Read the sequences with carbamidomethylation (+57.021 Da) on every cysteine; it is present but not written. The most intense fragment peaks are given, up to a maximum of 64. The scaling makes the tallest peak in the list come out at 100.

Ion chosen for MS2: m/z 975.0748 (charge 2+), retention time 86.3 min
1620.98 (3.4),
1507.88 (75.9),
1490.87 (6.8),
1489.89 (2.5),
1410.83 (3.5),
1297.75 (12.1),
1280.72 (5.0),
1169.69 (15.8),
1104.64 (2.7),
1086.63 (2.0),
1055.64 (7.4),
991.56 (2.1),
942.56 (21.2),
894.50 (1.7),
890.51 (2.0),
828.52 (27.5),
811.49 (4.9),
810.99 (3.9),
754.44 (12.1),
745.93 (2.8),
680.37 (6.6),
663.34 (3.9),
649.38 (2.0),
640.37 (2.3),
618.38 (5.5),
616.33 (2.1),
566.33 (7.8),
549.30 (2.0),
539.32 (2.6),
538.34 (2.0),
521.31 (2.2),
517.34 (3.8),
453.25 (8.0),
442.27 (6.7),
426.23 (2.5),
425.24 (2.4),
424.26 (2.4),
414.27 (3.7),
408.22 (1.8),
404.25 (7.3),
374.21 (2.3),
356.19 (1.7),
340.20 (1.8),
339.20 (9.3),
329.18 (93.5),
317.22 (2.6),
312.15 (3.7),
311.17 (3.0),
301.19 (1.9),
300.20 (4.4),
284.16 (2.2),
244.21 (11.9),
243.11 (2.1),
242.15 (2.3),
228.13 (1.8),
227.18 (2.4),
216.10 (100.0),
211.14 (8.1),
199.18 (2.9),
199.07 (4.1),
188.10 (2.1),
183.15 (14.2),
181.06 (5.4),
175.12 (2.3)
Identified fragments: 317.22 = y3 +GLK, 404.25 = y4 +S, 517.34 = y5 +L, 618.38 = y6 +T, 828.52 = y8 +PL, 942.56 = y9 +N, 1055.64 = y10 +I, 1169.69 = y11 +N, 1297.75 = y12 +Q, 649.38 = y12^2, 1410.83 = y13 +I, 1507.88 = y14 +P, 754.44 = y14^2, 1620.98 = y15 +L, 810.99 = y15^2, 216.10 = b2 +SQ, 329.18 = b3 +L, 442.27 = b4 +L, 539.32 = b5 +P, 894.50 = b8 +IQN, 811.49 = y8-NH3, 1280.72 = y12-NH3, 640.37 = y12-H2O^2, 1490.87 = y14-NH3, 745.93 = y14-NH3^2, 199.07 = b2-NH3, 311.17 = b3-H2O, 312.15 = b3-NH3, 424.26 = b4-H2O, 425.24 = b4-NH3, 521.31 = b5-H2O, 188.10 = a2, 301.19 = a3, 414.27 = a4, 183.15 = internal LP-CO, 199.18 = internal LL-CO, 211.14 = internal LP, 227.18 = internal LL, 228.13 = internal NI, 242.15 = internal QL, 243.11 = internal QN, 339.20 = internal PIQ, 356.19 = internal IQN, 426.23 = internal NPLT, 453.25 = internal PIQN, 566.33 = internal PIQNI, 680.37 = internal PIQNIN
Interpretation: SQLLPIQNINPLTLSGLK [very high]
Modifications: none
Elemental formula: C88H153N23O26
Theoretical neutral mass: 1948.1357 Da
Precursor error: -0.3 ppm
Explained intensity: 91%
Bonds covered: 13 of 17
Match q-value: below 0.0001
Source protein: Uncharacterized protein (EHI_163570, C4M3T8)
Protein positions: 289-306
Species: Entamoeba histolytica
Order not fixed by the main ion series: S1-Q2, P11-L12, G16-K18

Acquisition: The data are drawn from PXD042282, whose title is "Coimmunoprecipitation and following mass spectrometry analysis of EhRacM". Sample from Entamoeba histolytica HM-1:IMSS. Sample details: strain: HM-1:IMSS; material: trophozoites; genotype: empty vector (pEhEx-HA mock); treatment: DSP crosslinking; medium: BIS medium; extract: anti-HA co-immunoprecipitation eluate. Digested with trypsin. Data were collected on Orbitrap Fusion Lumos.